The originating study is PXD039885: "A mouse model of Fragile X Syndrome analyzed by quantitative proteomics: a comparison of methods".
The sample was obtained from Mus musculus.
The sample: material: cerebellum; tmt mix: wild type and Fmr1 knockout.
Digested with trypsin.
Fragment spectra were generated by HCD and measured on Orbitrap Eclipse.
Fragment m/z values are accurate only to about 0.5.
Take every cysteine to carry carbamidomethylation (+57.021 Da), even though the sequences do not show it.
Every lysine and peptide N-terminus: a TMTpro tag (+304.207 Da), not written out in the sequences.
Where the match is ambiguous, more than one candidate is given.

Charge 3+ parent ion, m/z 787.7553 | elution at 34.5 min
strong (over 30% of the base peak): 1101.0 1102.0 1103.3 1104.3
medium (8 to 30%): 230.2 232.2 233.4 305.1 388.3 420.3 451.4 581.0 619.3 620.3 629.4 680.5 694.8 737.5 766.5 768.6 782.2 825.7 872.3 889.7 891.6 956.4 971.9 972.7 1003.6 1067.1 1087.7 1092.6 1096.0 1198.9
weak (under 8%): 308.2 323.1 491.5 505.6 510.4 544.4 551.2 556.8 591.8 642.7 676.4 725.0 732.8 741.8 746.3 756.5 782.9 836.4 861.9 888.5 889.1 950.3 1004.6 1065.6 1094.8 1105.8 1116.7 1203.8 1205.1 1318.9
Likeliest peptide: DAQGPDDTKMNEK (confidence 99%)
Mods: only the fixed ones | Monoisotopic mass: 2360.2464 Da | Bonds covered: 9 of 12 | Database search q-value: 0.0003 | Organism: Mus musculus | Observed mass: 2360.244 Da | Stretches of unproven order: P5-D6, K9-N11
Interpreted peaks: 420.3 is b1 | 451.4 is y1 | 491.5 is b2 | 619.3 is b3 | 620.3 is b3 M+1 | 676.4 is b4 | 737.5 is y7^2 | 756.5 is b5-17 | 782.2 is prec-18^3 | 825.7 is y4 or b10-18^2 | 872.3 is y10^2 | 888.5 is b6 | 891.6 is b11^2 | 956.4 is b12^2 | 971.9 is y12^2 | 1003.6 is b7 | 1004.6 is b7 M+1 | 1104.3 is b8